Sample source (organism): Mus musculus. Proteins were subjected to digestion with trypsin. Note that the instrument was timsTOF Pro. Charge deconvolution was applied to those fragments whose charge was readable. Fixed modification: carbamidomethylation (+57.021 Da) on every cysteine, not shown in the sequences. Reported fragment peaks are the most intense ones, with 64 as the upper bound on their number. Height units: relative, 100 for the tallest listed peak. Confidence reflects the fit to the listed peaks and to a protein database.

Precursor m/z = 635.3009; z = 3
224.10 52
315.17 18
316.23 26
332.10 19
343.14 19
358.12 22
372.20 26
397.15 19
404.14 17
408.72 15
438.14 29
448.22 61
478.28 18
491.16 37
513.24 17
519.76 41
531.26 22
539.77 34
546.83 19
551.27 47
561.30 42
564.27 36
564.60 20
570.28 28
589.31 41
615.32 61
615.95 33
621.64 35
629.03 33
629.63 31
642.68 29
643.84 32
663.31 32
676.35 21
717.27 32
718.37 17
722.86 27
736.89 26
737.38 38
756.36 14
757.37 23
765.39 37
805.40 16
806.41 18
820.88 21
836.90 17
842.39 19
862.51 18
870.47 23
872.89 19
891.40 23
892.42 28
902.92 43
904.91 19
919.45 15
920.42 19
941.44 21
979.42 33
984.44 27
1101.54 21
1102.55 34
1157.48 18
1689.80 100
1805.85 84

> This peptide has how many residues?
Peptide length = 17 residues.

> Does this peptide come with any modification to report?
No modification to report.

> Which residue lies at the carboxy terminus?
Arginine [R].

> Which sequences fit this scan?
VDCGWGKPISENLDSAR, probability 99%

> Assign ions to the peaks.
448.22 -> y4 | 561.30 -> y5 | 891.40 -> y8 | 1101.54 -> y10 | 551.27 -> y10^2+ | 615.32 -> y11^2+ | 643.84 -> y12^2+ | 736.89 -> y13^2+ | 765.39 -> y14^2+ | 1689.80 -> y15 | 902.92 -> y16^2+ | 315.17 -> y3-H2O | 836.90 -> y15-NH3^2+ | 663.31 -> b12-H2O^2+ | 820.88 -> b15-H2O^2+ | 629.63 -> precursor-NH3^3+ | 372.20 -> internal-WGK | 404.14 -> internal-CGW